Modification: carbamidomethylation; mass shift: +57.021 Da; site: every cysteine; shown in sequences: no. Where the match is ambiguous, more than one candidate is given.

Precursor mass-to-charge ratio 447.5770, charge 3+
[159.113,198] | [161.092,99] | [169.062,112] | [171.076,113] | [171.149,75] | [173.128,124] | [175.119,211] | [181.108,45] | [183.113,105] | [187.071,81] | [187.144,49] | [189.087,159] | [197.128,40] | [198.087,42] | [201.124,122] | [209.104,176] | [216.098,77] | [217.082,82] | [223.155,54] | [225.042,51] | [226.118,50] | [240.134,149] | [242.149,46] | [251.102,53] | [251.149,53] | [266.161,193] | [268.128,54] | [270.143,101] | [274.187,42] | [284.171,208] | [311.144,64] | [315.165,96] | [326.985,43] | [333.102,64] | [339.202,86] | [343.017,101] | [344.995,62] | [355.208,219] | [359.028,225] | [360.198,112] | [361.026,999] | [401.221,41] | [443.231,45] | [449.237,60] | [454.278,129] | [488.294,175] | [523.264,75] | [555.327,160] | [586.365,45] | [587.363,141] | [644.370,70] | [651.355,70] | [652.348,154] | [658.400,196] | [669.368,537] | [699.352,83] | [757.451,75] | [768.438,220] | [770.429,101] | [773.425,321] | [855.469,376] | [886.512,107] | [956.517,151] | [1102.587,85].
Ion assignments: 284.171 y2 +HK; 355.208 y3 +A; 454.278 y4 +V; 555.327 y5 +T; 669.368 y6 +N; 768.438 y7 +V; 855.469 y8 +S; 956.517 y9 +T; 187.071 b2 +EG; 266.161 y2-H2O; 651.355 y6-H2O; 652.348 y6-NH3; 169.062 b2-H2O; 268.128 b3-H2O; 315.165 internal VNT
Peptide: EGVVTSVNTVAHK (99%)
PTMs: none; Formula: C57H97N17O20; Mass error: -0.3 ppm; Cleavages seen: 9 of 12; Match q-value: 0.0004; Stretches of unproven order: E1-G2, H12-K13

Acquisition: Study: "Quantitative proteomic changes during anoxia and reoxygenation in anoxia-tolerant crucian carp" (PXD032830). The study asks how the proteome of the anoxia-tolerant crucian carp responds to anoxia and reoxygenation. Brain, heart and liver from fish kept in normoxia, five days of anoxia, or five days of anoxia plus one day of reoxygenation (six fish per group) were analysed by label-free proteomics. Tissue lysis, acetone precipitation, reduction and alkylation, trypsin digestion, ZipTip C18 cleanup; nano-LC on a 50 cm PepMap C18 column with a Q Exactive, data-dependent top-10 HCD, label-free quantification. Sample conditions: organism: Carassius carassius. Proteolysis: trypsin. Instrument used: Q Exactive.